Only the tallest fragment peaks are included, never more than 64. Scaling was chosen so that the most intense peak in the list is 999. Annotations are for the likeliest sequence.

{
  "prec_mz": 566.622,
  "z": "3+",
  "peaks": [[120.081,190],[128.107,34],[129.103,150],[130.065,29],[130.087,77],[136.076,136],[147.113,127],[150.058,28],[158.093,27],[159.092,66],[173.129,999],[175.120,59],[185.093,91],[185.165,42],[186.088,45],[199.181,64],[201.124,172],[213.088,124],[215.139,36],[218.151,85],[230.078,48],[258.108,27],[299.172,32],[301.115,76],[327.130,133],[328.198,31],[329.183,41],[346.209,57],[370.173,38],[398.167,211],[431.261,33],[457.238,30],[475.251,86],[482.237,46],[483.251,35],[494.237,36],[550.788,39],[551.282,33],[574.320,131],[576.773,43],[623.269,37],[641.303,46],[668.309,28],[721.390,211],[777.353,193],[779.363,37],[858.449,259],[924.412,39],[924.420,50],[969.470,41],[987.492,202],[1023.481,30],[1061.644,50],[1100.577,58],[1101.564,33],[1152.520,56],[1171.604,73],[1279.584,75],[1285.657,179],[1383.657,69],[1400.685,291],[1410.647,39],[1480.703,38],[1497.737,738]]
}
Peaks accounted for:
mz,ion
120.08,imm. F
129.10,y1-H2O
130.09,y1-NH3
147.11,y1
158.09,int(NA-CO)
173.13,a2
185.09,int(PD-CO)
186.09,int(NA)
201.12,b2
213.09,int(PD)
218.15,y2
230.08,int(DN)
258.11,int(EQ)
299.17,int(NAI)
301.12,int(DNA)
327.13,int(PDN)
328.20,y3-H2O
329.18,y3-NH3
346.21,y3
398.17,int(PDNA)
457.24,y4-H2O
475.25,y4
550.79,y9^2
574.32,y5
721.39,y6
858.45,y7
987.49,y8
1100.58,y9
1171.60,y10
1285.66,y11
1383.66,y12-NH3
1400.69,y12
1480.70,b13
1497.74,y13
Putative peptide: SLPDNAIEHFVEQAK
Confidence: very strong, 99%
Mods: none; Elemental formula: C75H116N20O25; Calculated monoisotopic mass: 1696.8420 Da; Explained intensity: 77%; Protein: Pyruvate carboxylase (SMACR_05967, A0A8S8ZUM7); Taxon: Sordaria macrospora; Specificity: one end was not made by the enzyme; Residues the ladder does not order: S1-L2

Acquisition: The sample was prepared from Sordaria macrospora. The protein sample was treated with trypsin for digestion. The mass spectrometer used for acquisition was Q Exactive HF. Fragment peaks have been charge-reduced to 1+ wherever their charge could be determined.